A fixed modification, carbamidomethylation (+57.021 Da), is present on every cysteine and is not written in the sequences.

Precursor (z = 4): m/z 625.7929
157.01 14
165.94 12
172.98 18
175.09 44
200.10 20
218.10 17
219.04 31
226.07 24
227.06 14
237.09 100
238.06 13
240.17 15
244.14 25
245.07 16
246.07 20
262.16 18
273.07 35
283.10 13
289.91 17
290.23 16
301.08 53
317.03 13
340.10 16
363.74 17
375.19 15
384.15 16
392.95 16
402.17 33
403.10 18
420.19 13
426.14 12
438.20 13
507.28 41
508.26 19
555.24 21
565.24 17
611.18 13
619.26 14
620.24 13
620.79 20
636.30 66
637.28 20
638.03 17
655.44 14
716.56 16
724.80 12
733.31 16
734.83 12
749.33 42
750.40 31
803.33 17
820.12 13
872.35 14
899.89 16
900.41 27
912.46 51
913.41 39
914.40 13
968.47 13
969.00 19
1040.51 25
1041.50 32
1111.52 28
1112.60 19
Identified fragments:
175.09  y1 +R
262.16  y2 +S
507.28  y4 +NM
636.30  y5 +E
749.33  y6 +I
912.46  y7 +Y
1040.51  y8 +K
1111.52  y9 +A
620.79  y10 2+ +K
820.12  y14 2+
900.41  y15 2+ +C
968.47  y16 2+ +H
402.17  b3 +TYH
565.24  b4 +Y
283.10  b4 2+
244.14  y2-H2O
619.26  y5-NH3
384.15  b3-H2O
237.09  a2
375.19  y3-H2O or y6 2+
508.26  y4 13C
637.28  y5 13C
1112.60  y9 13C
Interpretation: TYHYHCGVQDKAKYIENMSR [confident, 99%]
Monoisotopic mass: 2499.1423 Da
Precursor error: +0.1 ppm
From protein: PHD finger protein 6 (PHF6, Q8IWS0)
Order not shown by the fragments: T1-H3, G7-D10, N17-M18

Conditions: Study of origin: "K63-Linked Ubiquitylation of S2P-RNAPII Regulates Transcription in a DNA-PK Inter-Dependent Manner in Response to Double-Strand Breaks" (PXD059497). Sample source (organism): Homo sapiens. Conditions of this sample: strain: U2OS; material: cell lysate immunoprecipitate; treatment: neocarzinostatin; time: 2 h; antibody: control IgG; extract: immunoprecipitation, on-bead digestion. The proteins underwent trypsin digestion. MS instrument: Orbitrap Fusion Lumos | fragmentation: HCD. Fragments were measured at unit resolution, so match them within 0.5 m/z.